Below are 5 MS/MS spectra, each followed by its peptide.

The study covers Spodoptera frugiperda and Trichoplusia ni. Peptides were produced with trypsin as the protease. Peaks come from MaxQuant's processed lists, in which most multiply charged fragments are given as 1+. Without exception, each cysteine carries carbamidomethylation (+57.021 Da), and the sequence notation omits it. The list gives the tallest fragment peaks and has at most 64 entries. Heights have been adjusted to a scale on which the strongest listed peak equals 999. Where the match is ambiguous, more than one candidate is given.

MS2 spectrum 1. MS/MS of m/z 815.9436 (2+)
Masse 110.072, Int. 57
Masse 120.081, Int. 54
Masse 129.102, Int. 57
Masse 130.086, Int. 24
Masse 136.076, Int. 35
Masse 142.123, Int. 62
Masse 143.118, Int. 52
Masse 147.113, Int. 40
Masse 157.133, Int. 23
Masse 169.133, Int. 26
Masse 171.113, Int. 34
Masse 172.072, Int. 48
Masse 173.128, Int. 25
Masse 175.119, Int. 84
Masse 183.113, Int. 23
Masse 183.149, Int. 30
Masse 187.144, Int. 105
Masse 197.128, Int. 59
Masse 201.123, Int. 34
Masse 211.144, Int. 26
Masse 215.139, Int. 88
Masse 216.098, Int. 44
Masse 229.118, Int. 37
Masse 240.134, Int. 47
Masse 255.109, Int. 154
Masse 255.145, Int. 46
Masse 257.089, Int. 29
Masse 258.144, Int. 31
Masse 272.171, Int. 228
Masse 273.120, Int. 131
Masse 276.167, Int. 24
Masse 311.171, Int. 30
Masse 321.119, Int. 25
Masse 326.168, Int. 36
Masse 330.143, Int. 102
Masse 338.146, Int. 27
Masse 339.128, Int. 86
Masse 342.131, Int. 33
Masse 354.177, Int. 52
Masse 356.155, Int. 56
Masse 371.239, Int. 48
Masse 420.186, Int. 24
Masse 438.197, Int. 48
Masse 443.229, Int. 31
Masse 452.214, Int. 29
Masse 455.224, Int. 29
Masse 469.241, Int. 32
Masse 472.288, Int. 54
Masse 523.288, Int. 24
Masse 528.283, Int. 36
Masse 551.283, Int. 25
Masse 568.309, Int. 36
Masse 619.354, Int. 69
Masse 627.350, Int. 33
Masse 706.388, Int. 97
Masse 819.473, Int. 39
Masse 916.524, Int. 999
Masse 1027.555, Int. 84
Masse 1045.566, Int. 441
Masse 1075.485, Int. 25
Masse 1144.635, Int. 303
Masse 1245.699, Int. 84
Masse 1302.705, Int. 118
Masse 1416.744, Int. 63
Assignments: y8 = 916.52 | y9 = 1045.57 | y10 = 1144.64 | y2 = 272.17 | TNG-H2O internal = 255.11 | TNG internal = 273.12 | y12 = 1302.71 | a2 = 187.14 | y6 = 706.39 | b2 = 215.14 | y1 = 175.12 | y9-H2O = 1027.56 | y5 = 619.35 | y13 = 1416.74 | b2-H2O = 197.13 | imm F = 120.08 | y4 = 472.29 | y3 = 371.24 | NG internal = 172.07 | GTV-H2O internal = 240.13 | y2-NH3 = 255.15 | TN internal = 216.10 | y7 = 819.47 | VE internal = 229.12 | b6-H2O = 568.31 | VEP internal = 326.17 | TV internal = 201.12 | b5-H2O = 469.24 | GTV internal = 258.14 | PL-CO internal = 183.15 | b3-H2O = 311.17 | PL internal = 211.14 | TV-CO internal = 173.13 | y9 2+ = 523.29 | TV-H2O internal = 183.11
Possible identities:
#1 LTNGTVEPLSFTVPR: very strong, 99%

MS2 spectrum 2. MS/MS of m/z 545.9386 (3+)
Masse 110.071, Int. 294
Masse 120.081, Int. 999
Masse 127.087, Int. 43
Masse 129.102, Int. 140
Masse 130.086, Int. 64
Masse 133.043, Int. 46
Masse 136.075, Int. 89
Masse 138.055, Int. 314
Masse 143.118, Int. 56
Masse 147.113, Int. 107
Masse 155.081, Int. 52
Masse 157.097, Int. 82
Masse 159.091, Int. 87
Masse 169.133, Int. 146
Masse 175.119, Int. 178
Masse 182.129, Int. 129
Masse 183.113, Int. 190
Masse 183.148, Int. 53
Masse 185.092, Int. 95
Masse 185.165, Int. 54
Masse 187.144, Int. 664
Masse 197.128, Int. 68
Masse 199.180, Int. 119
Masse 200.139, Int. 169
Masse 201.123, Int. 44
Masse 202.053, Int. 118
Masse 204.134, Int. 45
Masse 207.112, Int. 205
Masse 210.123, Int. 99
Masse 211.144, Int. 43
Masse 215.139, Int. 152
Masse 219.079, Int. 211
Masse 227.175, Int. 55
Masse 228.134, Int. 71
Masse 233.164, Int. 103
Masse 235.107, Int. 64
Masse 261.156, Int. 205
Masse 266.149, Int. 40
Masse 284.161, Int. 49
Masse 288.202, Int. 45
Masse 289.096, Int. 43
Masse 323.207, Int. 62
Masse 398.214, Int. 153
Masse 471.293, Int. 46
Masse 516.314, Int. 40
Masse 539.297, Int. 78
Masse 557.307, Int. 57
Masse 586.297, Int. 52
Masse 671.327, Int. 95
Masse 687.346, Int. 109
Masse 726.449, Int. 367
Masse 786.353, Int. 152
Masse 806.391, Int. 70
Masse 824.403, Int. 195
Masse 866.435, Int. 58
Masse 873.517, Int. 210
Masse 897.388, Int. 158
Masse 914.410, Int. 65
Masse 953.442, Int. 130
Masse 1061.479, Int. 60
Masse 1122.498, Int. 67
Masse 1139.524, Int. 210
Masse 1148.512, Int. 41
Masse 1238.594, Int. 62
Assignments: imm F = 120.08 | imm H = 110.07 | y3 = 261.16 | a2 = 200.14 | y8-NH3 = 897.39 | y4 = 398.21 | y7 = 786.35 | y1-H2O = 129.10 | y1 = 147.11 | b2-H2O = 210.12 | y6 = 671.33 | b2 = 228.13 | y8 = 914.41 | y1-NH3 = 130.09 | b10 = 1238.59 | b3-H2O = 323.21 | y9 = 1061.48 | b5-H2O = 557.31 | imm C(cam) = 133.04 | y2 = 204.13 | y10 = 1148.51
Possible identities:
#1 QVLFSFQDCLHGGK: very strong, 99%

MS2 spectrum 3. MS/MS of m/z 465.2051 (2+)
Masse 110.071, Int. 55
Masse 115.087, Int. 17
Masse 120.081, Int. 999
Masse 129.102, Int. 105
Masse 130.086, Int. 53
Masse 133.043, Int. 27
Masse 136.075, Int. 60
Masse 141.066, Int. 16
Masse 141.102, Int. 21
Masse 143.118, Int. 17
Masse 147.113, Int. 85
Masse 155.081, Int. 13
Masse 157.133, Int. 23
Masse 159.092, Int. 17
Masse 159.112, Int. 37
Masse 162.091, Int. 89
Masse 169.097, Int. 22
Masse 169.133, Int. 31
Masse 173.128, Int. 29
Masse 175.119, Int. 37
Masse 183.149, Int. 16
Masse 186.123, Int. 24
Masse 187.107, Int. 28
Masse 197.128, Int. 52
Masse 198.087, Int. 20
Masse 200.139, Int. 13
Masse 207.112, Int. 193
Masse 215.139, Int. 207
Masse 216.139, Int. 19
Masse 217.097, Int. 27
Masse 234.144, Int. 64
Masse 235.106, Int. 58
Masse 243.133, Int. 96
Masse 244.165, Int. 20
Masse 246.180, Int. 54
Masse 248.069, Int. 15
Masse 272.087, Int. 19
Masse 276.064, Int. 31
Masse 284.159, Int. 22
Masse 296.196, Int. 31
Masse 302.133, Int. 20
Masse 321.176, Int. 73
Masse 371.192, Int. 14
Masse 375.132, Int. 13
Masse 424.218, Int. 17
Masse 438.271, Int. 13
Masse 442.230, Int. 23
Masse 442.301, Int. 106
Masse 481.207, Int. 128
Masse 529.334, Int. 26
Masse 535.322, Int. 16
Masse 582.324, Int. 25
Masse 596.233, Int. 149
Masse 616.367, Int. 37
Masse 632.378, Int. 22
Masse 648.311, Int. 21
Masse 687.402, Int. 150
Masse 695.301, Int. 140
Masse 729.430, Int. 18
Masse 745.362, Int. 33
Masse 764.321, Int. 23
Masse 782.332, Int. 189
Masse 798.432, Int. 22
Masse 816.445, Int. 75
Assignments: imm F = 120.08 | a2 = 207.11 | y7 = 782.33 | y5 = 596.23 | y6 = 695.30 | y4 = 481.21 | y1-H2O = 129.10 | y1 = 147.11 | y3 = 321.18 | y2 = 234.14 | b2 = 235.11 | y1-NH3 = 130.09 | SV-CO internal = 159.11 | DC internal = 276.06 | SV internal = 187.11 | b2-H2O = 217.10 | imm C(cam) = 133.04 | y7-H2O = 764.32 | SV-H2O internal = 169.10 | SVD internal = 302.13 | CS internal = 248.07 | VDC internal = 375.13
Possible identities:
#1 FSVDCSSK: very strong, 99%

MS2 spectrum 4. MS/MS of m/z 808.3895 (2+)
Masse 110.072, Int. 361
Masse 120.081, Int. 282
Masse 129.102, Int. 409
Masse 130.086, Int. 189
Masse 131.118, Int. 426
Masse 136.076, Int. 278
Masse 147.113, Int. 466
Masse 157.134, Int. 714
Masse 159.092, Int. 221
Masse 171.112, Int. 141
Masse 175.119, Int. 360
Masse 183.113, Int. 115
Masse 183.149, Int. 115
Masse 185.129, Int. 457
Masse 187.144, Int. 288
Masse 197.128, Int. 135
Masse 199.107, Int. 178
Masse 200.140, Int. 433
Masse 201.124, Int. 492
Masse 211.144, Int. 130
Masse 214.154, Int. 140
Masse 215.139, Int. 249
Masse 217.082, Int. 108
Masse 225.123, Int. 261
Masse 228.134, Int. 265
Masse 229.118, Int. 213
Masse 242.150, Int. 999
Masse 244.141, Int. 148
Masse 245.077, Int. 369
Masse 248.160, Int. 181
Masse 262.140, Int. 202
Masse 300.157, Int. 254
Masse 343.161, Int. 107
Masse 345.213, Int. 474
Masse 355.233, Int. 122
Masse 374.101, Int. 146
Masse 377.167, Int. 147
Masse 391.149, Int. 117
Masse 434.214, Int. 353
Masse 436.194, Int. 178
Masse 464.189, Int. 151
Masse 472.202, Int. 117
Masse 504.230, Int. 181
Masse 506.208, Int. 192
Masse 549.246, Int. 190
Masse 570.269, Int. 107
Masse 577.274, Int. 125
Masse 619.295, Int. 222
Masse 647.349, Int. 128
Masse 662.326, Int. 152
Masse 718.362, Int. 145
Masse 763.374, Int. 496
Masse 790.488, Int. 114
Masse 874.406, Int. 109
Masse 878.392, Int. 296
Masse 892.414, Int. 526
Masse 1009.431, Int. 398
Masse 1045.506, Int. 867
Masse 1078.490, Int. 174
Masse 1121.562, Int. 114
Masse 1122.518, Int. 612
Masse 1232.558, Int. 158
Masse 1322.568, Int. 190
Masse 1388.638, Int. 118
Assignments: y9 = 1045.51 | a2 = 200.14 | y1 = 175.12 | b2 = 228.13 | imm W = 159.09 | y6 = 647.35 | y12 = 1388.64 | b4 = 472.20 | b3 = 343.16
Possible identities:
#1 NIDEVPWDISQSGR: strong, 90%

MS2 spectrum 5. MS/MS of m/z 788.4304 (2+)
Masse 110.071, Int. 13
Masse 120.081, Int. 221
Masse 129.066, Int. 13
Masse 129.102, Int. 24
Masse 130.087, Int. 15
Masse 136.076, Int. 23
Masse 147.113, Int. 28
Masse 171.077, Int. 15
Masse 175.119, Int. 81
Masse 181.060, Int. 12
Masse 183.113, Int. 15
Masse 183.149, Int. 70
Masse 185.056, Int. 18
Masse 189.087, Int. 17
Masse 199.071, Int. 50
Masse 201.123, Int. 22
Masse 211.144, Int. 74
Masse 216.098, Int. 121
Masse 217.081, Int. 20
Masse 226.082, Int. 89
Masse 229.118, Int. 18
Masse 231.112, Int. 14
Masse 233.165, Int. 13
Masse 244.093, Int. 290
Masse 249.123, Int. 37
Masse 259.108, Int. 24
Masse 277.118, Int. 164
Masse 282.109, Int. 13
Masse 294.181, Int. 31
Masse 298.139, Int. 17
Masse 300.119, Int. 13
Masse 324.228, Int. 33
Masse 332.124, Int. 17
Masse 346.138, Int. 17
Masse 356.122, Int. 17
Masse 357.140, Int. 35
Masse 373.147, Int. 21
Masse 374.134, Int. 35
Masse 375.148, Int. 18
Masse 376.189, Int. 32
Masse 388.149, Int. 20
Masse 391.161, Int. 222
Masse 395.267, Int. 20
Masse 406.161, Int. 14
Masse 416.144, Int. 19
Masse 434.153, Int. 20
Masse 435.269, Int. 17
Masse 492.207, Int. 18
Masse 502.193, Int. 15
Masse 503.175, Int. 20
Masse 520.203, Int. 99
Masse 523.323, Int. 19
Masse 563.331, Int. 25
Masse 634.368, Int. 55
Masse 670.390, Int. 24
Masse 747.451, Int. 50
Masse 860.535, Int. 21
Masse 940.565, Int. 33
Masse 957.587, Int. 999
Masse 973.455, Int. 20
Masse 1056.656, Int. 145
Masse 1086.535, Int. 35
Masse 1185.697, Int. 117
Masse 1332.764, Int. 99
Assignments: y8 = 957.59 | b2 = 244.09 | b3 = 391.16 | imm F = 120.08 | EF internal = 277.12 | y9 = 1056.66 | a2 = 216.10 | y10 = 1185.70 | y11 = 1332.76 | b4 = 520.20 | b2-H2O = 226.08 | y1 = 175.12 | PI internal = 211.14 | PI-CO internal = 183.15 | y5 = 634.37 | y6 = 747.45 | EF-CO internal = 249.12 | b3-NH3 = 374.13 | PII internal = 324.23 | y8-NH3 = 940.57 | FEV internal = 376.19 | y4 = 563.33 | EF-H2O internal = 259.11 | PIIAQF internal = 670.39 | EV-CO internal = 201.12 | y7 = 860.54 | b3-H2O = 373.15 | b4-NH3 = 503.18 | PIIA internal = 395.27 | EFE-H2O internal = 388.15 | PIIAQ internal = 523.32 | EV internal = 229.12 | a4 = 492.21 | y3 = 435.27 | b4-H2O = 502.19 | EFE internal = 406.16
Possible identities:
#1 NEFEVPIIAQFIR: very strong, 99%